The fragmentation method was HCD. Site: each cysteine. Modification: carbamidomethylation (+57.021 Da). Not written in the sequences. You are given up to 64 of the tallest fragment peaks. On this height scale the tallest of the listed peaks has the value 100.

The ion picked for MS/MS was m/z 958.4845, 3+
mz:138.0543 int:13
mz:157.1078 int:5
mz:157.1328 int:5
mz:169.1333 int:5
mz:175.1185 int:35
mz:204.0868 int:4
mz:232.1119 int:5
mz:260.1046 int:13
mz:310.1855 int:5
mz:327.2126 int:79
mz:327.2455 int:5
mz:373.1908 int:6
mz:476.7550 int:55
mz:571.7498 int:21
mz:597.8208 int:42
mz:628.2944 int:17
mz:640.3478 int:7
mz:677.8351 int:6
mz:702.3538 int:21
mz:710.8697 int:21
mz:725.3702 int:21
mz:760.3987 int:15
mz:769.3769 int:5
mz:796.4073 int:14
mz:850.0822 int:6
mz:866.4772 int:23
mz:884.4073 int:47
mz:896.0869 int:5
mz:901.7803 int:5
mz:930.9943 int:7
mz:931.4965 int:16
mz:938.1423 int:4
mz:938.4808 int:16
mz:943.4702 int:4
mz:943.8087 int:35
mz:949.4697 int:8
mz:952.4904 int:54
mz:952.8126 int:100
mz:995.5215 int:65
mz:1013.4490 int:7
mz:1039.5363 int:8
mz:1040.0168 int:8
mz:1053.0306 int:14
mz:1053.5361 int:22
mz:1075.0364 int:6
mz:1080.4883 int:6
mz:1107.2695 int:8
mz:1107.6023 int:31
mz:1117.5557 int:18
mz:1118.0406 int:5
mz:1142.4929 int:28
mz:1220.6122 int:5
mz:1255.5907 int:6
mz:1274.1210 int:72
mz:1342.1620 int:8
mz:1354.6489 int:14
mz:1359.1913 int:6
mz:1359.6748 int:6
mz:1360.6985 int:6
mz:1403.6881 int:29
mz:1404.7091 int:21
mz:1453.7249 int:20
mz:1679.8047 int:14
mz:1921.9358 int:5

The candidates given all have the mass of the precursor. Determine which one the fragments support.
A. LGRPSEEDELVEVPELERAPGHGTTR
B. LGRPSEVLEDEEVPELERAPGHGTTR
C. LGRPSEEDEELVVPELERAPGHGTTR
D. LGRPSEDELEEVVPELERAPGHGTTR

Chosen: C (LGRPSEEDEELVVPELERAPGHGTTR). In terms of matched b and y ions, the counts are 26 for A, 20 for B, 31 for C and 24 for D.

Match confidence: confident, 99%
Matched peaks: 952.8126 prec-NH3 3+; 327.2126 b3; 1274.1210 y23 2+; 995.5215 y18 2+; 476.7550 y9 2+; 952.4904 y9; 884.4073 b8; 597.8208 y11 2+; 175.1185 y1; 1403.6881 y13-NH3; 1142.4929 b10; 866.4772 y16 2+; 1053.5361 y19 2+ iso1; 571.7498 b10 2+; 725.3702 y7; 710.8697 y13 2+; 702.3538 y13-NH3 2+; 1453.7249 b13; 1117.5557 y20 2+; 628.2944 b11 2+; 760.3987 y14 2+; 1053.0306 y19 2+; 796.4073 y8; 1354.6489 b12; 1679.8047 b15; 1039.5363 b18 2+; 640.3478 b6; 930.9943 y17 2+; 1013.4490 b9; 1255.5907 b11; 1075.0364 b19 2+; 677.8351 b12 2+; 769.3769 b7; 1220.6122 b22 2+; 157.1078 y1-H2O; 901.7803 y24 3+; 310.1855 b3-NH3; 1921.9358 b17